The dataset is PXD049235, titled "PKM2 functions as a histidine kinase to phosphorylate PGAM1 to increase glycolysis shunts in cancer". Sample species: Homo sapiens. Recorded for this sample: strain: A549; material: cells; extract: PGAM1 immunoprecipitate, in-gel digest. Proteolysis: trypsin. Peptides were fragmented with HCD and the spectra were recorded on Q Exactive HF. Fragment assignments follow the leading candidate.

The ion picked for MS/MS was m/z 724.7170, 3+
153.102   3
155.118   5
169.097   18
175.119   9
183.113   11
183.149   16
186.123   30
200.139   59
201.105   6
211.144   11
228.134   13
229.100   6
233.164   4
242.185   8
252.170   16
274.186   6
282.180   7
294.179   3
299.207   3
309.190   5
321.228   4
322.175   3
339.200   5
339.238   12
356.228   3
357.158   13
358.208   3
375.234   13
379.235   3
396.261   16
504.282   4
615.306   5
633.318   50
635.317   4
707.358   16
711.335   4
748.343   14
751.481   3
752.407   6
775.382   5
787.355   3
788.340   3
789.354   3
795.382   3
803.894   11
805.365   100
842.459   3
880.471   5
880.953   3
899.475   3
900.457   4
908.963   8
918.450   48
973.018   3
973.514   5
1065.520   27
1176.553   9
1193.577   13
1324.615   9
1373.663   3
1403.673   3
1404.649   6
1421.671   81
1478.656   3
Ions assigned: 175.119: y1 +R, 274.186: y2 +V, 375.234: y3 +T, 633.318: y5 +EE, 748.343: y6 +D, 805.365: y7 +G, 918.450: y8 +L, 1065.520: y9 +F, 1193.577: y10 +Q, 1324.615: y11 +M, 1421.671: y12 +P, 711.335: y12^2, 803.894: y13^2 +K[Carbamidomethyl], 908.963: y15^2 +PI, 973.018: y16^2 +K, 228.134: b2 +NL, 356.228: b3 +K, 751.481: b6 +PIK[Carbamidomethyl], 358.208: y3-NH3, 615.306: y5-H2O, 787.355: y7-H2O, 788.340: y7-NH3, 1176.553: y10-NH3, 1404.649: y12-NH3, 795.382: y13-NH3^2, 339.200: b3-NH3, 200.139: a2, 183.149: int. PI-CO, 201.105: int. PM-CO, 211.144: int. PI, 229.100: int. PM, 242.185: int. LK, 299.207: int. IK[Carbamidomethyl], 339.238: int. LKP, 357.158: int. PMQ, 396.261: int. PIK[Carbamidomethyl], 752.407: int. PIK[Carbamidomethyl]PMQ, 973.514: y16^2 13C
Potential peptides:
1) NLKPIK[Carbamidomethyl]PMQFLGDEETVR, medium, 70%